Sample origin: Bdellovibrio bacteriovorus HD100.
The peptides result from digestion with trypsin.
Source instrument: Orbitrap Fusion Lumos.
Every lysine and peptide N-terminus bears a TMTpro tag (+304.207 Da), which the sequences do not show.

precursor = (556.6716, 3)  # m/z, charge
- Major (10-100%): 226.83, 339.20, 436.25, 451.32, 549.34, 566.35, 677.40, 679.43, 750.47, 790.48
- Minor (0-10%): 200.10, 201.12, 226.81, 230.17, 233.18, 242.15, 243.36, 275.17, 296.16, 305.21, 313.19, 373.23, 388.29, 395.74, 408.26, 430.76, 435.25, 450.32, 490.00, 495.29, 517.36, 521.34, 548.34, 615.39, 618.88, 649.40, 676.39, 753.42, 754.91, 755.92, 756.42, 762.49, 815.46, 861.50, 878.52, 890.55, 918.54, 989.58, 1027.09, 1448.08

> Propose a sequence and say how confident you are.
MIQIQALDK 99%

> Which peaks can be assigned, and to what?
y1 451.32, y2 566.35, y3 679.43, y4 750.47, y5 878.52, b1 436.25, b2 549.34, b3 677.40, b4 790.48, b5 918.54, b6 989.58, y2-H2O 548.34, y5-NH3 861.50, y5-H2O++ 430.76, a1 408.26, a2 521.34, a3 649.40, a4 762.49, a5 890.55, int(QA) 200.10, int(IQ) 242.15, int(IQA) 313.19, whole tag 305.21